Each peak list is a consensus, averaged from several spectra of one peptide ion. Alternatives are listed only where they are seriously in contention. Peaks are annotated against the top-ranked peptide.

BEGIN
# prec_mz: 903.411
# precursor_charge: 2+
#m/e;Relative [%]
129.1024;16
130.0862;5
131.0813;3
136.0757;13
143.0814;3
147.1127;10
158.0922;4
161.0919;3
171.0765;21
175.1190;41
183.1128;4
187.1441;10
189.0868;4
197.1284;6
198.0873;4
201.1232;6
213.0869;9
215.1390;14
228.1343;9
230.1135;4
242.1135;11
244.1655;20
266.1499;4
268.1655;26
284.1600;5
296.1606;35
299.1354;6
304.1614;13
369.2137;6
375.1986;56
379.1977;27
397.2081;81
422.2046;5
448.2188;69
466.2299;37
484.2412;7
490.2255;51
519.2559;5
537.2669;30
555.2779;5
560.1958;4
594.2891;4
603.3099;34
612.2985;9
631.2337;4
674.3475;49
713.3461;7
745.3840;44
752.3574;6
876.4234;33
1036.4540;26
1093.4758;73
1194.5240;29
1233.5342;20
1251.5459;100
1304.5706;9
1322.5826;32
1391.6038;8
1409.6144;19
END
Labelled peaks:
ion	m/z
y1 +R	175.12
y2 +E	304.16
y3 +A	375.20
y4 +D	490.23
y5 +L	603.31
y6 +A	674.35
y7 +A	745.38
y8 +M	876.42
y9 +C(+57.02)	1036.45
y10 +G	1093.48
y11 +T	1194.52
y12 +G	1251.55
y13 +A	1322.58
y14 +S	1409.61
b3 +Q(-17.03)AI	296.16
b4 +T	397.21
b5 +S	484.24
b6 +A	555.28
b7 +G	612.30
b8 +T	713.35
y1-NH3	158.09
y12-H2O	1233.53
y13-H2O	1304.57
y14-H2O	1391.60
b4-H2O	379.20
b5-H2O	466.23
b6-H2O	537.27
b7-H2O	594.29
b9-H2O	752.36
a3	268.17
a4	369.21
internal-AA	143.08
internal-TS-CO	161.09
internal-TS-H2O	171.08
internal-IT-CO	187.14
internal-TS	189.09
internal-IT-H2O	197.13
internal-IT	215.14
internal-AGT	230.11
Interpretation: Q(-17.03)AITSAGTGC(+57.02)MAALDAER
Conf.: 99%
Alternatives: none found
Mods: cyclisation to pyroglutamate on Q1 and carbamidomethylation on C10 | Molecular formula: C72H120N22O28S2 | Calculated monoisotopic mass: 1804.8084 Da | Protein: Thioredoxin reductase (trxB, P0A9P4) | Protein's organism: Escherichia coli | Residues the ladder does not order: Q1-I3

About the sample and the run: Biological source: Escherichia coli. Note that fragmentation was by HCD.